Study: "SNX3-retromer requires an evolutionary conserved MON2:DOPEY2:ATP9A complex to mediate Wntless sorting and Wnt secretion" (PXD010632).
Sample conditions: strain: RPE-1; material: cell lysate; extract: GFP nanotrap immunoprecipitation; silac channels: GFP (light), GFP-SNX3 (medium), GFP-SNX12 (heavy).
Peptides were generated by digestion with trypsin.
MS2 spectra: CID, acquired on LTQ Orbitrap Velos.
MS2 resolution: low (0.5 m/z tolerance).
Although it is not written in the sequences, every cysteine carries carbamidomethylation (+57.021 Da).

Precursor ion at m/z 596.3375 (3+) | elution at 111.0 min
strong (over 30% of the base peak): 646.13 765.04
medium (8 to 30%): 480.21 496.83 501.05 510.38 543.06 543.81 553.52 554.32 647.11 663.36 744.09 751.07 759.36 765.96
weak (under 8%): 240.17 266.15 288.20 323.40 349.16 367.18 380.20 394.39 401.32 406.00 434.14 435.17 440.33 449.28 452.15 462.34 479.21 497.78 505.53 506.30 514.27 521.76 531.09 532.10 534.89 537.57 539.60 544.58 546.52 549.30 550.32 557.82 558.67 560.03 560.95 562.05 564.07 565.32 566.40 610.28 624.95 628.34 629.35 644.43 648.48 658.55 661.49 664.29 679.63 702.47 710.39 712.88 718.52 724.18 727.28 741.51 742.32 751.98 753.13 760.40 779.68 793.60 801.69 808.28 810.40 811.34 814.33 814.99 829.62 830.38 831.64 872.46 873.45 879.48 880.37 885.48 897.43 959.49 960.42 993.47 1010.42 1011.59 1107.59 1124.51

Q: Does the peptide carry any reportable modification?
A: Yes. Present: a heavy SILAC label on K16.

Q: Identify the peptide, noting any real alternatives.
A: QGTPLIAFSLLPHEQK(+8.01)
Reliability: 99%

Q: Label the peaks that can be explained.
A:
| m/z | ion |
|---|---|
| 549.30 | y4 |
| 646.13 | y5 +P |
| 759.36 | y6 +L |
| 872.46 | y7 +L |
| 959.49 | y8 +S |
| 751.07 | y13^2+ |
| 501.05 | y13^3+ |
| 610.28 | b6 |
| 663.36 | b7-H2O |
| 744.09 | b14-H2O^2+ |
| 480.21 | y8^2+ or b5-NH3 |
| 553.52 | y9^2+ or y15^3+ |
| 647.11 | y5 isotope |
| 760.40 | y6 isotope |
| 873.45 | y7 isotope |

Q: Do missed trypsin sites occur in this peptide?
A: No site was missed.